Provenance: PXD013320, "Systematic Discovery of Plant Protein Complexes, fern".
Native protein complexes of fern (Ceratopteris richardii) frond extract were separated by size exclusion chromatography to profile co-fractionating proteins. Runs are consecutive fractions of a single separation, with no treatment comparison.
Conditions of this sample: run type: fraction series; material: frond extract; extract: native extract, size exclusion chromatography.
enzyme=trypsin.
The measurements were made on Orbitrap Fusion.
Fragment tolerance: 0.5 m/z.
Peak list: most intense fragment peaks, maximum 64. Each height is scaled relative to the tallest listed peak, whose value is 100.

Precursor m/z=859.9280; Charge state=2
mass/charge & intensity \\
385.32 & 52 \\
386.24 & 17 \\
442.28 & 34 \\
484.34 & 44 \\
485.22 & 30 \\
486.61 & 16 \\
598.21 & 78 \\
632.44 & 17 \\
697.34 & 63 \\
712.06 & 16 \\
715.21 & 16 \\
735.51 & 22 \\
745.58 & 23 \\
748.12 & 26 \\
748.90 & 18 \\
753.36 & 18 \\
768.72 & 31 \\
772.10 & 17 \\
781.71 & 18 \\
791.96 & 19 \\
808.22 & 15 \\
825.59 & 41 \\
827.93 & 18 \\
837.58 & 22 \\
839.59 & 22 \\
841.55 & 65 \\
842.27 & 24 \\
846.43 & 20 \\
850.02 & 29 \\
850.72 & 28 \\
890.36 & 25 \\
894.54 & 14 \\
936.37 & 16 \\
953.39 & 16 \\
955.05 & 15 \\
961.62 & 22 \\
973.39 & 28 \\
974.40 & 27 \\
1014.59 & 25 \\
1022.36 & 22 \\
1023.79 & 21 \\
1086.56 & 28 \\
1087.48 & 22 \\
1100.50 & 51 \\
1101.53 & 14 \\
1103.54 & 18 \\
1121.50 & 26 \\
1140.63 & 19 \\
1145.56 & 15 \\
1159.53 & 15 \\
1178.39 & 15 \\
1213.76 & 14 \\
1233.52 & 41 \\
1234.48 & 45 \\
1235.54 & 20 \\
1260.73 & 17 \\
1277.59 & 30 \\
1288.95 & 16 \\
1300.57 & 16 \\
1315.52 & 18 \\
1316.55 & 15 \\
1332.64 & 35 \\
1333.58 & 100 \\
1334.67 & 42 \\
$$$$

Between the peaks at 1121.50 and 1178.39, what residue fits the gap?
It works out to 56.89, which fits glycine (G) (residue mass 57.02).

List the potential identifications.
GFVDSLFQGAVGVGTQH 99%

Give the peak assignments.
y3 +TQH at 385.32, y4 +G at 442.28, y6 +GV at 598.21, y7 +V at 697.34, y8 +A at 768.72, y9 +G at 825.59, y10 +Q at 953.39, y11 +F at 1100.50, y12 +L at 1213.76, y13 +S at 1300.57, b8 at 894.54, b10 +GA at 1022.36, b11 +V at 1121.50, b12 +G at 1178.39, b13 +V at 1277.59, b11-H2O at 1103.54, y3 isotope at 386.24, y11 isotope at 1101.53

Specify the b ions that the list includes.
b8, b10, b11, b12 and b13.

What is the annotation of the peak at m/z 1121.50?
The peak at m/z 1121.50 belongs to b11, i.e. the first 11 residues (GFVDSLFQGAV), charge 1+.

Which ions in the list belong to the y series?
y3, y4, y6, y7, y8, y9, y10, y11, y12 and y13.

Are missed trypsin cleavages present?
Zero.